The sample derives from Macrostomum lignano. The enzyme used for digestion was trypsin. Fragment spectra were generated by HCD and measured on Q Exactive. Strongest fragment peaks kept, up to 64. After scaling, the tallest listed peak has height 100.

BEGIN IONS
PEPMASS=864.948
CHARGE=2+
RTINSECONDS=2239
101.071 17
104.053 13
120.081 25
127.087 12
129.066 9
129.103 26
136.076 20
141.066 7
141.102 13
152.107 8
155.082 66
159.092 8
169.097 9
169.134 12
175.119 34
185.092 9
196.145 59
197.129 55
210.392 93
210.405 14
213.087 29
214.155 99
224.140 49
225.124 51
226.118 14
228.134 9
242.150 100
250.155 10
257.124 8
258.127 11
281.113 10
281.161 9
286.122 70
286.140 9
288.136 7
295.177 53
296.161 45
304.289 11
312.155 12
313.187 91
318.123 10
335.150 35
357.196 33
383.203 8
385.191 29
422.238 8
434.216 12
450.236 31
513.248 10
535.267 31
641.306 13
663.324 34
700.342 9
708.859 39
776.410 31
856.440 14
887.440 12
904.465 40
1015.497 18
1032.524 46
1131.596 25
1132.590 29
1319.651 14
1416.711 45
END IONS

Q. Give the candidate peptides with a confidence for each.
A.
1) QLAPGMVQQIQTVC(cam)R | near certain

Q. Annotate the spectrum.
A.
175.119	y1
335.150	y2
434.216	y3
535.267	y4
663.324	y5
776.410	y6
904.465	y7
1032.524	y8
1131.596	y9
1319.651	y11
1416.711	y12
708.859	y12^2
242.150	b2
313.187	b3
318.123	y2-NH3
887.440	y7-NH3
1015.497	y8-NH3
700.342	y12-NH3^2
224.140	b2-H2O
225.124	b2-NH3
295.177	b3-H2O
296.161	b3-NH3
450.236	b5-NH3
101.071	a1
214.155	a2
856.440	precursor-NH3^2
127.087	internal-PG-CO
141.102	internal-AP-CO
155.082	internal-PG
169.097	internal-AP
226.118	internal-APG
228.134	internal-VQ
257.124	internal-QQ
286.122	internal-PGM
288.136	internal-GMV
385.191	internal-PGMV
513.248	internal-PGMVQ
641.306	internal-PGMVQQ
104.053	immonium M
1132.590	y9 M+1

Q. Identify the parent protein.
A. DnaJ homolog subfamily A member 1 (BOX15_Mlig009083g1, A0A267FJQ0), residues 166 to 180 (shared; other genes: 2).

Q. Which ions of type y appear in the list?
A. y1, y2, y3, y4, y5, y6, y7, y8, y9, y11 and y12.

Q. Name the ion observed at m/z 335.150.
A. The ion at m/z 335.150 is y2, corresponding to the last 2 residues (CR), charge 1+.